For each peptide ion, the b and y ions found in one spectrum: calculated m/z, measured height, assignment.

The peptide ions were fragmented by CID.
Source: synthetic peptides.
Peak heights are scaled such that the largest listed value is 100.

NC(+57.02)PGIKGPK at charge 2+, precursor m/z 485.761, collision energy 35
696.440[100] <y7>;
275.081[31] <b2>;
428.739[25] <y8(2+)>;
429.155[25] <b4>;
429.282[25] <y4>;
372.134[7] <b3>;
301.187[5] <y3>;
542.239[3] <b5>;
542.366[3] <y5>;
244.166[3] <y2>;
824.408[3] <b8>;
599.388[2] <y6>;
348.724[2] <y7(2+)>;
727.356[2] <b7>;
670.334[2] <b6>;
215.145[1] <y4(2+)>;
364.181[1] <b7(2+)>;
147.113[1] <y1>;
300.197[1] <y6(2+)>;
856.471[1] <y8>

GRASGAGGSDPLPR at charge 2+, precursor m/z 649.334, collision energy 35
816.359[100] <b10>;
482.309[99] <y4>;
1026.496[2] <b12>;
798.410[2] <y8>;
272.172[2] <y2>;
1084.538[1] <y12>;
562.278[1] <b13(2+)>;
597.336[1] <y5>;
1013.501[1] <y11>;
926.469[1] <y10>;
869.448[1] <y9>;
557.279[1] <b7>;
684.367[1] <y6>;
542.773[1] <y12(2+)>;
741.389[1] <y7>;
614.300[1] <b8>;
214.130[1] <b2>;
1123.549[1] <b13>;
429.220[1] <b5>;
385.256[1] <y3>;
500.258[1] <b6>;
372.199[1] <b4>;
463.738[1] <y10(2+)>;
371.198[1] <y7(2+)>;
285.167[1] <b3>;
701.333[1] <b9>;
399.709[1] <y8(2+)>;
435.227[1] <y9(2+)>;
408.683[1] <b10(2+)>;
351.170[1] <b9(2+)>;
913.412[1] <b11>;
279.143[1] <b7(2+)>

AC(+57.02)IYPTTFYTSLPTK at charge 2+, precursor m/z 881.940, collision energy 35
1255.657[100] <y11>;
1418.666[40] <b12>;
1418.720[40] <y12>;
345.159[22] <b3>;
345.213[22] <y3>;
508.222[14] <b4>;
1531.804[11] <y13>;
709.864[11] <y12(2+)>;
956.509[6] <y8>;
809.440[6] <y7>;
646.377[4] <y6>;
1158.604[4] <y10>;
954.439[3] <b8>;
1057.556[3] <y9>;
628.332[3] <y11(2+)>;
1305.582[3] <b11>;
807.371[3] <b7>;
458.297[3] <y4>;
1117.502[3] <b9>;
766.406[2] <y13(2+)>;
545.329[2] <y5>;
1218.550[2] <b10>;
605.275[1] <b5>;
706.323[1] <b6>;
846.421[1] <y14(2+)>;
1616.766[1] <b14>;
1515.719[1] <b13>;
405.224[1] <y7(2+)>;
248.160[1] <y2>;
579.806[1] <y10(2+)>